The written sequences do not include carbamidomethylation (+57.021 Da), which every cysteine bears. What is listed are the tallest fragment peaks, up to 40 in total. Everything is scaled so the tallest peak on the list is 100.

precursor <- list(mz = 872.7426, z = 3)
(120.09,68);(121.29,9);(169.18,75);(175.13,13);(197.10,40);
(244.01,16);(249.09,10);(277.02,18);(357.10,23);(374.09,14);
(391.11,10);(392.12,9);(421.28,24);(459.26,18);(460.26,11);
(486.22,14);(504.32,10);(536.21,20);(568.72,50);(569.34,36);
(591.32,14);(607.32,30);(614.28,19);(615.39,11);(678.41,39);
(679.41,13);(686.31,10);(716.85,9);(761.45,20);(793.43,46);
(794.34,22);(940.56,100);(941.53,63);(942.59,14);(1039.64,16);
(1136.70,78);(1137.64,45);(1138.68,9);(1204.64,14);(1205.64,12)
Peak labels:
| m/z | ion |
|---|---|
| 175.13 | y1 |
| 421.28 | y3 |
| 536.21 | y4 |
| 607.32 | y5 |
| 678.41 | y6 |
| 793.43 | y7 |
| 940.56 | y8 |
| 1039.64 | y9 |
| 1136.70 | y10 |
| 568.72 | y10^2 |
| 486.22 | b5 |
| 614.28 | b6 |
| 761.45 | b7 |
| 1204.64 | b11 |
| 120.09 | imm F |
| 679.41 | y6 13C |
| 794.34 | y7 13C |
| 941.53 | y8 13C |
| 1137.64 | y10 13C |
| 1205.64 | b11 13C |
Top candidate: AGEPMQFTVNEFEPVFDAADFVR
Posterior probability: 0.99
Alternatives: none
Molecular formula: C119H170N28O37S | Matched intensity: 66% | Bond coverage: 13 of 22 | Neutral mass: 2615.206 Da

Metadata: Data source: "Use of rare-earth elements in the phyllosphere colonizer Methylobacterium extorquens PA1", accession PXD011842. Origin (species): Methylorubrum extorquens PA1. Proteins were proteolysed with trypsin. The instrument in this experiment was Orbitrap Fusion; ions were fragmented by HCD. The fragment scans are low resolution (about ±0.5 m/z).